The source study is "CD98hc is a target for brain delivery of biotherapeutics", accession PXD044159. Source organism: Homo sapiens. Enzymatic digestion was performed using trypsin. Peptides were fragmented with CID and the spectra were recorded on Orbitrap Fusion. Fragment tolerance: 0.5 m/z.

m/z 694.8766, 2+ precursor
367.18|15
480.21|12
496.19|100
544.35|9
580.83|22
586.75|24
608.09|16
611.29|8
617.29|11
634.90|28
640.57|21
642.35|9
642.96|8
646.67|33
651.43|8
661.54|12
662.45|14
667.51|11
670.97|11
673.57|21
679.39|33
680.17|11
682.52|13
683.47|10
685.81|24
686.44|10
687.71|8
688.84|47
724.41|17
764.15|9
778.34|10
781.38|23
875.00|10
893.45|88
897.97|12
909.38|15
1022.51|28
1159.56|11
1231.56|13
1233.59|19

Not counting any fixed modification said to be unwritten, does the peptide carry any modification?
Yes. Present: a TMT 6/10/11-plex tag on the N-terminus.

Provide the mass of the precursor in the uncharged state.
Using (m/z − 1.00728) × 2, the mass is 1387.739 Da.

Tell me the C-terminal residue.
Arginine, written R.

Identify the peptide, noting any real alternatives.
[TMT6plex]-HLQAVDYASR (0.99)

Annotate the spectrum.
b1 at 367.18; b2 at 480.21; y4 at 496.19; y5 at 611.29; a4 at 651.43; b4-NH3 at 662.45; b4 at 679.39; precursor-H2O++ at 685.81; b5 at 778.34; y7 at 781.38; b6 at 893.45; y8 at 909.38; y9 at 1022.51

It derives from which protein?
Synaptic vesicle glycoprotein 2A (SV2A, Q7L0J3), residues 474 to 483.

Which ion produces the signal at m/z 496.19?
m/z 496.19 is assigned as y4, that is, the last 4 residues (YASR), charge 1+.

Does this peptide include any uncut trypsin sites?
Missed sites: 0.

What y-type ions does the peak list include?
y4, y5, y7, y8 and y9.